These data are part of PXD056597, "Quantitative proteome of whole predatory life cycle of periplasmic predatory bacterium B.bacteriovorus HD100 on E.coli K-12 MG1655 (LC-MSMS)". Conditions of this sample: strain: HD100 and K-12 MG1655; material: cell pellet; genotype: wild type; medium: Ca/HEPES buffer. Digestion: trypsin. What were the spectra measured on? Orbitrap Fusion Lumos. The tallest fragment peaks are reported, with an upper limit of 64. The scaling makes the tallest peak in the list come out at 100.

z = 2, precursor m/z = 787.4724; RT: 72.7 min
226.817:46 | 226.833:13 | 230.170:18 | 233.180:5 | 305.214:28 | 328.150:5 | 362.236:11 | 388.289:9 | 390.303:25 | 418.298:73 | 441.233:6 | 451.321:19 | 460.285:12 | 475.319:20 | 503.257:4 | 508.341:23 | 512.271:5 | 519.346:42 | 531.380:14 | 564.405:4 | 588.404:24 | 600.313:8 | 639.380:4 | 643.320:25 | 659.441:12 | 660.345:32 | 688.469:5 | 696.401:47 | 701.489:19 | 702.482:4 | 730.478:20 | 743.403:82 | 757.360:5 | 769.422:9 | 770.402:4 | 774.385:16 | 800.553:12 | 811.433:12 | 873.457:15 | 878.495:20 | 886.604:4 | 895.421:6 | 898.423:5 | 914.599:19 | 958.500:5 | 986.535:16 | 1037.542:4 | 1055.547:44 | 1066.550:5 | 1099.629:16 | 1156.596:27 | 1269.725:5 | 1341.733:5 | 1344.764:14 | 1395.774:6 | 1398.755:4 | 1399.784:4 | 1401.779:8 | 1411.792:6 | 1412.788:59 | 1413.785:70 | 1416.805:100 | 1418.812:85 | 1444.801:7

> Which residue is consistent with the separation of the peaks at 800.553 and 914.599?
Observed 114.046, residue mass 114.043, matched to asparagine (N).

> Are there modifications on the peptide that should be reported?
Yes, the peptide carries a TMTpro tag on the N-terminus.

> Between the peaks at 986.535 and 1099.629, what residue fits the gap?
A residue mass of 113.084, that of leucine or isoleucine (L/I), matches the observed gap of 113.094.

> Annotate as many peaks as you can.
- 660.345: y6
- 774.385: y7
- 873.457: y8
- 986.535: y9
- 1099.629: y10
- 362.236: b1
- 475.319: b2
- 588.404: b3
- 701.489: b4
- 800.553: b5
- 914.599: b6
- 643.320: y6-NH3
- 757.360: y7-NH3
- 886.604: a6
- 305.214: intact tag

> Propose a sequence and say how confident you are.
[TMTpro]-GLIIVNPPYGAR
Confidence: 99%